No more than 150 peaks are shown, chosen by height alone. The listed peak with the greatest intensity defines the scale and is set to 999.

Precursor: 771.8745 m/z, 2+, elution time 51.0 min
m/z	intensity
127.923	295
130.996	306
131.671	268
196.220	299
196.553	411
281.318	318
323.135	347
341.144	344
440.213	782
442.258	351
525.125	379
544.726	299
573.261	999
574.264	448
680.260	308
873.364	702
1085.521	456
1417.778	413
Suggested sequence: EGATVVLANDPDADR
Conf.: low
Precursor neutral mass: 1541.734 Da
Peak assignments: 341.144 b4-H2O, 440.213 b5-H2O, 573.261 y5, 574.264 y5 M+1, 873.364 y8, 1085.521 y10

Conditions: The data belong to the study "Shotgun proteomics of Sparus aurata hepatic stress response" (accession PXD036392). The origin of the sample is Sparus aurata. The sample: material: liver; trial: overcrowding; time: 54 days. Proteins were digested with trypsin. The experiment used Q Exactive as its mass spectrometer.